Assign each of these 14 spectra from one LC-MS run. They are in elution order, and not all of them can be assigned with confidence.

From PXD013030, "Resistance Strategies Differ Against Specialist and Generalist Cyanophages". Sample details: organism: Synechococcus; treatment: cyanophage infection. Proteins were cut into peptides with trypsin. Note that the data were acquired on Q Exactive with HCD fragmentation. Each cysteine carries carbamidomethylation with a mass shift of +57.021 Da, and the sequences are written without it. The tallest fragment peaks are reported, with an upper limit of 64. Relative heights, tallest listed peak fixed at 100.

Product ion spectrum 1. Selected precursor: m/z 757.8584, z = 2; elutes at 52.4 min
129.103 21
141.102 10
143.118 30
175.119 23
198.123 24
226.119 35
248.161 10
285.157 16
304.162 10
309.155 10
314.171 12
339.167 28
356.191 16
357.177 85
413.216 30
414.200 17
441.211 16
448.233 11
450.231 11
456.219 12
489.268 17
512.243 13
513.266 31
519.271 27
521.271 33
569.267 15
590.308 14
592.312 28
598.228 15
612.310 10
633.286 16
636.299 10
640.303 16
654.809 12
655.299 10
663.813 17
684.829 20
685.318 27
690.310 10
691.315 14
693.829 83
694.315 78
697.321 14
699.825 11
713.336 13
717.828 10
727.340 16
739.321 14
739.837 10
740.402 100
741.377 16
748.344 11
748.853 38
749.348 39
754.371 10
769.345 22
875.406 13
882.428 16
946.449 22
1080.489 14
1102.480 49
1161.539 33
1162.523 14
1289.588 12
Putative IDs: unidentified

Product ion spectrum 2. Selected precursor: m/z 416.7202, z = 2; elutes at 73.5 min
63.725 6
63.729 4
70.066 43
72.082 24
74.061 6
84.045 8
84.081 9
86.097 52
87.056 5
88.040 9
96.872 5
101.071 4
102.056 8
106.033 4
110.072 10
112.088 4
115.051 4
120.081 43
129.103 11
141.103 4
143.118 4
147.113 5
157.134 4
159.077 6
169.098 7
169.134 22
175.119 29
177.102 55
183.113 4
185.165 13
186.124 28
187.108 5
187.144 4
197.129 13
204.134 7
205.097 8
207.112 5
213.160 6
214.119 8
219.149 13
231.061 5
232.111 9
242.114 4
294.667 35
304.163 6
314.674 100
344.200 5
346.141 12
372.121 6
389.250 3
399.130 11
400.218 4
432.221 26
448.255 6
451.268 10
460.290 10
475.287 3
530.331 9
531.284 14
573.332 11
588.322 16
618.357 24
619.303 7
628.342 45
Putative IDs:
#1 GFPVQER	75%
Assigned peaks:
70.066	immonium P
72.082	immonium V
84.045	immonium E-H2O
101.071	immonium Q
102.056	immonium E
112.088	immonium R-NH3
120.081	immonium F
169.134	PV-CO internal
175.119	y1
177.102	a2
197.129	PV internal
205.097	b2
304.163	y2
314.674	y5++
344.200	FPV internal
432.221	y3
531.284	y4
628.342	y5

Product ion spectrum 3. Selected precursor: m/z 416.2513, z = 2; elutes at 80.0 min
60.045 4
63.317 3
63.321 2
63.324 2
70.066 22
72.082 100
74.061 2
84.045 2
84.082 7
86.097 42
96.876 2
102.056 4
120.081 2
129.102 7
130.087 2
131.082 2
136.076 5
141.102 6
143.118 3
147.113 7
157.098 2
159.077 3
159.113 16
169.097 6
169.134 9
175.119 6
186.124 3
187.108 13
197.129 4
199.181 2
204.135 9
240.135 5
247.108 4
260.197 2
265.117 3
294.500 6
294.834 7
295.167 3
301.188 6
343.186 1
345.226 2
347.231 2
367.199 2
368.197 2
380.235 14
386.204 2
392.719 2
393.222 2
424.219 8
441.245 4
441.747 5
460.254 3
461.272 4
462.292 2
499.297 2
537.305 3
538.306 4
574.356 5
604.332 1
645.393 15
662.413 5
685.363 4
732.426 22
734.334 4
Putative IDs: no reliable match

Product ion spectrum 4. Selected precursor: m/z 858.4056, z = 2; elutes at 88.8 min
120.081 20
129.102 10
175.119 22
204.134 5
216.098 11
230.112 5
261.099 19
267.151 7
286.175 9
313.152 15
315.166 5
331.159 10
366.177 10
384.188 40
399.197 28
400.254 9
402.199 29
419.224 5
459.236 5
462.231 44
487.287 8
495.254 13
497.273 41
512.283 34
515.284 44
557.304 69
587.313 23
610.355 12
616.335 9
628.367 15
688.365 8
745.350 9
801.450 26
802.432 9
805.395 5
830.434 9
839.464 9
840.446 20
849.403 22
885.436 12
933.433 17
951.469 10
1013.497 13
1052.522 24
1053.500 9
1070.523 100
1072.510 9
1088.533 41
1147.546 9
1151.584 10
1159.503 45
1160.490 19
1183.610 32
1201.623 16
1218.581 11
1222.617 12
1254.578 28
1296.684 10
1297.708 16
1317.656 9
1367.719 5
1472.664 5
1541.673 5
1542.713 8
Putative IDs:
#1 SRVVDAGYAGYDSAER	65%
Assigned peaks:
175.119	y1
462.231	y4
557.304	b5
849.403	precursor-H2O++
1159.503	y11
1254.578	b12
1472.664	y14
1541.673	b15

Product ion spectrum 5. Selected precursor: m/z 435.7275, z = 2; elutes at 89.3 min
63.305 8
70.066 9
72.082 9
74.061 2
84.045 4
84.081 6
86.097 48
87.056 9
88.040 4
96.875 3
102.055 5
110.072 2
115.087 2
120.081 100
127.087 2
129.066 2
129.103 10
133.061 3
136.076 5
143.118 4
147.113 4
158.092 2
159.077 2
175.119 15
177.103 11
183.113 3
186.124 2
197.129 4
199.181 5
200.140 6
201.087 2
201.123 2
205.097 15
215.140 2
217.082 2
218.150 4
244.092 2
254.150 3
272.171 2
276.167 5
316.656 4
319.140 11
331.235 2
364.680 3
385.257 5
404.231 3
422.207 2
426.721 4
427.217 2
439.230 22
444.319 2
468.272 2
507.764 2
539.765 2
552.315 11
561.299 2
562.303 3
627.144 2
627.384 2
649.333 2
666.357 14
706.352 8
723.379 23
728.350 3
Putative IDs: unknown

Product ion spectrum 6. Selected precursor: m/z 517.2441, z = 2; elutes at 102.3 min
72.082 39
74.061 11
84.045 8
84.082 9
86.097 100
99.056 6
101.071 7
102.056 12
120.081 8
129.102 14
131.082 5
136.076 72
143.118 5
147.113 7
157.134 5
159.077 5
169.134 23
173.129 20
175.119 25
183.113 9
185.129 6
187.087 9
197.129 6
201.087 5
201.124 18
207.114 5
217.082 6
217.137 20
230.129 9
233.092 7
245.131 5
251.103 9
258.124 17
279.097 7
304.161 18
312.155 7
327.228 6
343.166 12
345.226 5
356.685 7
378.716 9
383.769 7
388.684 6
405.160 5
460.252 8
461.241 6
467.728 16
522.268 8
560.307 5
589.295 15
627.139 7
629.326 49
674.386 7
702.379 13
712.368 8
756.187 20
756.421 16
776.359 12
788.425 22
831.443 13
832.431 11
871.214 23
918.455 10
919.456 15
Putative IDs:
#1 AWM[Oxidation]PIDER	45%
Assigned peaks:
84.045	immonium E-H2O
86.097	immonium L/I
102.056	immonium E
175.119	y1
230.129	a2
258.124	b2
304.161	y2
356.685	y6-CH4SO++
388.684	y6++
405.160	b3
629.326	y5
712.368	y6-CH4SO
776.359	y6
Likely interfering peptide: LSELEDVAR (2+, m/z 516.27): b2 201.124, y3 345.226, y4 460.252, y5 589.295, y6 702.379, y8 918.455

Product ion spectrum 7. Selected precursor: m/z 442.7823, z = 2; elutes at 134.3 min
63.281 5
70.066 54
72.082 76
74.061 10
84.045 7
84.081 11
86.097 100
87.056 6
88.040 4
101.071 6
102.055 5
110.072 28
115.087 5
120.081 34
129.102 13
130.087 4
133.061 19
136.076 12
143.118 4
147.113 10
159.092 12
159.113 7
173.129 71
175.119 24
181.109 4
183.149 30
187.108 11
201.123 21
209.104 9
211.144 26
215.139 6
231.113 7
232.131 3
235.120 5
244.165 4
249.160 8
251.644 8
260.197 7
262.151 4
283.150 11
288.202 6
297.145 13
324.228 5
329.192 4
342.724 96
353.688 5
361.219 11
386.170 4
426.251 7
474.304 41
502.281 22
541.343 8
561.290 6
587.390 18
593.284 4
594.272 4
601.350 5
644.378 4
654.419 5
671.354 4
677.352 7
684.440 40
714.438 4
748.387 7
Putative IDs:
#1 VTPKAQLK	40%
Assigned peaks:
70.066	immonium P
72.082	immonium V
74.061	immonium T
84.045	immonium Q-NH3
84.081	immonium K-NH3
86.097	immonium L/I
101.071	immonium Q
129.102	y1-H2O
130.087	y1-NH3
147.113	y1
173.129	a2
201.123	b2
249.160	b5++
260.197	y2
342.724	y6++
361.219	b7-NH3++
587.390	y5
684.440	y6

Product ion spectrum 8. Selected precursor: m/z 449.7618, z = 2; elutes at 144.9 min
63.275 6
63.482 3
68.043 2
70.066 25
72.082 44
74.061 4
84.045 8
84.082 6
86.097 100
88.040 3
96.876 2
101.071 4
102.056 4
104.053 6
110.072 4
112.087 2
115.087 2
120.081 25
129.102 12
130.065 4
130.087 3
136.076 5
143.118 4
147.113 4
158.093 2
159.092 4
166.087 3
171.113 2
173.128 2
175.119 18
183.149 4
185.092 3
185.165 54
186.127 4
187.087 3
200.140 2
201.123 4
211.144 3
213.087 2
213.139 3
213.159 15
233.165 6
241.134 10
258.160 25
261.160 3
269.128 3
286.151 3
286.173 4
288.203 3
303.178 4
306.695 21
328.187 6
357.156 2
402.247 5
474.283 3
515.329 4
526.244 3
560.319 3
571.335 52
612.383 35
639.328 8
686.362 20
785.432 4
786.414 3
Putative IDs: no reliable match

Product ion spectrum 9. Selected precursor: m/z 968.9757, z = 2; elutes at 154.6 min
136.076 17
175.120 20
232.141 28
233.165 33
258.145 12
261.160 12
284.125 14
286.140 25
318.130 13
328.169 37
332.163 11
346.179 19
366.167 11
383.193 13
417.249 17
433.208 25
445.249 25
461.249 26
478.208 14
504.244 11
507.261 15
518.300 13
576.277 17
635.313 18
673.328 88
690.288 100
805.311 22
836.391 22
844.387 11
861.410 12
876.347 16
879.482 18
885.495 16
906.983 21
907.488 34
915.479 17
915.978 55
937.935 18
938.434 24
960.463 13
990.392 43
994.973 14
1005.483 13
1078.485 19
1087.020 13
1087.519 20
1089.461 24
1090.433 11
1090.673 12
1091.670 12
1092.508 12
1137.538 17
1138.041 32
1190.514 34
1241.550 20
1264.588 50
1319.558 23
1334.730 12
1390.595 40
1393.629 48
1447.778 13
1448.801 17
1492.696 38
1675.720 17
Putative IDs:
#1 LTMVVEGDDQTLQQMTK	90%
Share of listed intensity explained: 20%
Order taken from the database: L1-M3, G7-L12, Q14-K17
Assigned peaks:
286.140	VEG internal
328.169	b3-H2O
332.163	TMV internal
346.179	b3
445.249	b4
507.261	y4
635.313	y5
960.463	precursor-NH3++
1264.588	y11
1393.629	y12
1492.696	y13

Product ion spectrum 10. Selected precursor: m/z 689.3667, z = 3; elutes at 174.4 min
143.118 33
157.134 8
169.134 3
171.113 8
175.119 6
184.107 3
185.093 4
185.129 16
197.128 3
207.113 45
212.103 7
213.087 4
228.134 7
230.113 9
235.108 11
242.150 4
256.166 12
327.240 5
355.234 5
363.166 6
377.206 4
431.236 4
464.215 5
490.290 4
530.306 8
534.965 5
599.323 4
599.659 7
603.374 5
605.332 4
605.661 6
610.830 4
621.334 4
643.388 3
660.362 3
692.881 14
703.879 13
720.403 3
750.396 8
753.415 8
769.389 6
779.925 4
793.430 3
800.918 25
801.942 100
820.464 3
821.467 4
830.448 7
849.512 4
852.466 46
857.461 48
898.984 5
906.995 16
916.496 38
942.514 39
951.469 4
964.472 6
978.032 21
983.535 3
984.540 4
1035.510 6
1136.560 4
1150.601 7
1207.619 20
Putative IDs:
#1 SFQTPVSVLRPFNTYGPR	99%
Share of listed intensity explained: 39%
Order taken from the database: S1-F2, L9-R10, P11-P17
Assigned peaks:
175.119	y1
207.113	a2
235.108	b2
363.166	b3
464.215	b4
610.830	y10++
660.362	y11++
703.879	y12++
753.415	y13++
793.430	y14-NH3++
801.942	y14++
852.466	y15++
916.496	y16++
951.469	y8

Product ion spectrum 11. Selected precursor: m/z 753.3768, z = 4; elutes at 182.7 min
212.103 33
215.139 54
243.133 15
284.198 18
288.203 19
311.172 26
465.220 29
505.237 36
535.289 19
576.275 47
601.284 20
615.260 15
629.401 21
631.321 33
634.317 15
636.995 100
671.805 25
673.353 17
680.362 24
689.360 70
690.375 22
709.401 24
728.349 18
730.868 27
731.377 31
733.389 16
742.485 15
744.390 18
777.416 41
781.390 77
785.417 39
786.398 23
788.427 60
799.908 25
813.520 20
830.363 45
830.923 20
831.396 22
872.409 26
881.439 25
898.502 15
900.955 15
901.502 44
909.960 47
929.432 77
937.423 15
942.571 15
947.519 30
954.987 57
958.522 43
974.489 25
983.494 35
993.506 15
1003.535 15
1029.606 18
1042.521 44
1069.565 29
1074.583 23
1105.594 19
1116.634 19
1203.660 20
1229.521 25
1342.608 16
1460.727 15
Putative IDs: none found

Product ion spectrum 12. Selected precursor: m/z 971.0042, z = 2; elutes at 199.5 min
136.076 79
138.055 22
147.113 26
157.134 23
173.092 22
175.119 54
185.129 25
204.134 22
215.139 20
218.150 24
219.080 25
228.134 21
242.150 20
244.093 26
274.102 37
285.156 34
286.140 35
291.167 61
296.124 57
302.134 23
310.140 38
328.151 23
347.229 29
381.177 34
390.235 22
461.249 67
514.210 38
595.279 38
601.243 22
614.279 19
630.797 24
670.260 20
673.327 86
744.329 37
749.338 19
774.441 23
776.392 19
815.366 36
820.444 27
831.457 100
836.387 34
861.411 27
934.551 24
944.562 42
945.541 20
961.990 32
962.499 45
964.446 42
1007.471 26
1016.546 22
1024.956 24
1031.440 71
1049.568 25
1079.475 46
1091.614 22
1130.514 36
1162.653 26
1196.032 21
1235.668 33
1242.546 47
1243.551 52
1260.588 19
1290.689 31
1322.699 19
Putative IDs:
#1 TAEYGEKLDGLLNFVSGK	99%
Share of listed intensity explained: 24%
Order taken from the database: T1-A2, Y4-K7, G10-F14
Assigned peaks:
136.076	immonium Y
147.113	y1
173.092	b2
204.134	y2
286.140	LDG internal
291.167	y3
302.134	b3
390.235	y4
776.392	b14++
820.444	y15++
934.551	y9
961.990	precursor-H2O++
962.499	precursor-NH3++
1007.471	b9
1049.568	y10
1162.653	y11

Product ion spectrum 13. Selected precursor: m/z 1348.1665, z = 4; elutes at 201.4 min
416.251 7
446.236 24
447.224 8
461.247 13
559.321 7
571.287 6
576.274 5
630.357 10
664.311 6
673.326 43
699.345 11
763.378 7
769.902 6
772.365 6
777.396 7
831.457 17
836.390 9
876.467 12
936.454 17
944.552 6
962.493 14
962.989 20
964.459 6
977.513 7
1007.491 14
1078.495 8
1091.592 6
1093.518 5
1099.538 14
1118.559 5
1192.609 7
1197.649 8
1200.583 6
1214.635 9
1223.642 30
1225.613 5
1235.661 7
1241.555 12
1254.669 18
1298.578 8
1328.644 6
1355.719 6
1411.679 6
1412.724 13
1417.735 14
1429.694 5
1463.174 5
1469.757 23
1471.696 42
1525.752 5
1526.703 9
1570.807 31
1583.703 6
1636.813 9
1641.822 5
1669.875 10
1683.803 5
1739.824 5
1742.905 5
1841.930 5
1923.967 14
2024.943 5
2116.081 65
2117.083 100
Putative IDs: no reliable match

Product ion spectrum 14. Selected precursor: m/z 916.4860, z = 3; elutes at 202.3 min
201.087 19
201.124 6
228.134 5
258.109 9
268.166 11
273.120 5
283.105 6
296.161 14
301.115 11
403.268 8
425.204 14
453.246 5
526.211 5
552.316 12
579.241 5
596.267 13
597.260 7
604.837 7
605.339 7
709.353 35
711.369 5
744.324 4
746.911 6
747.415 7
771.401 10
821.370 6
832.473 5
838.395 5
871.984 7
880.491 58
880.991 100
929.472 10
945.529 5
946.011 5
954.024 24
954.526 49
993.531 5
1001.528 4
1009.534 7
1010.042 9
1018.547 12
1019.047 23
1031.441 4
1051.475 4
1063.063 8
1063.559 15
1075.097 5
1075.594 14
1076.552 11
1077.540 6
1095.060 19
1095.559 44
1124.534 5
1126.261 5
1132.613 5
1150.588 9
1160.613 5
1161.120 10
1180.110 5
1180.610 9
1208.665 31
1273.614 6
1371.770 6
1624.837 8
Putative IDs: unassigned